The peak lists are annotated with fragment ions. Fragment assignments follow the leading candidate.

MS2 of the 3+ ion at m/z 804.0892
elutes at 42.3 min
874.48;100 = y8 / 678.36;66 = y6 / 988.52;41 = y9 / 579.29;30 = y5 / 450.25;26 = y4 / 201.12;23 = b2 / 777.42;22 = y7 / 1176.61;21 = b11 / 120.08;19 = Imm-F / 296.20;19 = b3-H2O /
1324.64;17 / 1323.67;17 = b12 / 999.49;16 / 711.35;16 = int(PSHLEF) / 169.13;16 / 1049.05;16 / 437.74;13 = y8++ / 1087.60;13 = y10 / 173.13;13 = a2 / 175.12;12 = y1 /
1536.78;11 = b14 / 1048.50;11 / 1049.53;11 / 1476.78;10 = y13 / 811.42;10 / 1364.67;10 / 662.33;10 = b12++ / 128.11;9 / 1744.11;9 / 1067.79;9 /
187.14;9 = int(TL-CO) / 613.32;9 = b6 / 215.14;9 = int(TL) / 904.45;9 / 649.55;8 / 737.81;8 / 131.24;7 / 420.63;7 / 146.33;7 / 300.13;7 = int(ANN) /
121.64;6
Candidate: VTLANNPSHLEFVNPVVEGFAR
Confidence: almost certain
Close rivals: none in contention
Chemical formula: C109H168N30O32
Explained intensity: 73%
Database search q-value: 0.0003
Neutral mass: 2409.246 Da
Residues whose order the peaks leave open: V1-T2, L3-N6, P7-H9, L10-E11, G19-A21

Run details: The peptides result from digestion with trypsin. Mass spectrometer Q Exactive HF, fragmentation HCD.